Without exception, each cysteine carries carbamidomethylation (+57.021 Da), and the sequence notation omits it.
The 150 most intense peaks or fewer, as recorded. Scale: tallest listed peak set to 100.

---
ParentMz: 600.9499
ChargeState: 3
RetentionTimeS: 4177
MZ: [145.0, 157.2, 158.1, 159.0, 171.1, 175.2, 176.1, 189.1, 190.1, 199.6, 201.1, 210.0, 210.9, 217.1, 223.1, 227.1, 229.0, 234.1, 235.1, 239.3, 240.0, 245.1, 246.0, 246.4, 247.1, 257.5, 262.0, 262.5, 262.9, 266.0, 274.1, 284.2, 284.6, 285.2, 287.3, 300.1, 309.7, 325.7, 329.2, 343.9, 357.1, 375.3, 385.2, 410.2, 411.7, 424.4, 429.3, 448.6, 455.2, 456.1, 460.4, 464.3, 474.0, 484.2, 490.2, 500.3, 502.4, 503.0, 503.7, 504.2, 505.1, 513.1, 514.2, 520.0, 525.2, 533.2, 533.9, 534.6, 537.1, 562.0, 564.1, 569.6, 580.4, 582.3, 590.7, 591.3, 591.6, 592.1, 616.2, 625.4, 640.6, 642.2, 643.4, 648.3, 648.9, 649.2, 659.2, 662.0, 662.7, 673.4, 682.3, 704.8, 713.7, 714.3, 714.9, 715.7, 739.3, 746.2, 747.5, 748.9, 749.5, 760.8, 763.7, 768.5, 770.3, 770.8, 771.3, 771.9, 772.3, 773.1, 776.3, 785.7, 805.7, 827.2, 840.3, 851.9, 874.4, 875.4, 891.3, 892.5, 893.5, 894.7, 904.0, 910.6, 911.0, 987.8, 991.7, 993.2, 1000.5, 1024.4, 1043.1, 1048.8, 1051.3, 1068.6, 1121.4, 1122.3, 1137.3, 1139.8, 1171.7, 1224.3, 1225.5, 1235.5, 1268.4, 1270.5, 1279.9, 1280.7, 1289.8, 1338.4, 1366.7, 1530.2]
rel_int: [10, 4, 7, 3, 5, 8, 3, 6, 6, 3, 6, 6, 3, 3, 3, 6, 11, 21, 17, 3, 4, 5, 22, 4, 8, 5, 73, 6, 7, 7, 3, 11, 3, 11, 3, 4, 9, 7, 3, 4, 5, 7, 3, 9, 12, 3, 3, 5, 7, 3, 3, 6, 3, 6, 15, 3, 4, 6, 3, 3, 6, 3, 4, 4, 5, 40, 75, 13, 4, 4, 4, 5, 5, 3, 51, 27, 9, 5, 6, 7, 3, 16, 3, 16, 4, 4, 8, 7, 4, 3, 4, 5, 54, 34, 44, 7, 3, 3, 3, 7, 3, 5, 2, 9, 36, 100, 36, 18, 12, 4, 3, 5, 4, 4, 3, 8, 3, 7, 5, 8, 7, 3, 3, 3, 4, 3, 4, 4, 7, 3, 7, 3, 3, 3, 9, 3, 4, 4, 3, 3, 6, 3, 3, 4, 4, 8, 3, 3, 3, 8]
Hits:
1. TCIMDN[+0.9840]GVSYRGTVAR, 95%
Modifications: deamidation on N6
Monoisotopic mass: 1799.8295 Da
Mass error: -0.9 ppm
Share of listed intensity explained: 32%
Bonds covered: 8 of 15
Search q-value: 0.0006
Source protein: Hepatocyte growth factor-like protein (Mst1, P26928)
Location: 109-124
Organism: Mus musculus
Precursor neutral mass: 1799.828 Da
Order not fixed by the main ion series: T1-C2, G7-S9, Y10-V14
Annotated peaks:
175.2	y1
246.0	y2
411.7	y7++
533.2	y10++
590.7	y11++
648.3	y12++
713.7	y13++
770.8	y14++
262.0	b2
375.3	b3
490.2	b9++
229.0	y2-NH3
234.1	a2

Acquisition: The sample was taken from Mus musculus. The digestion used trypsin. Fragment masses are of low resolution, good to about 0.5 m/z.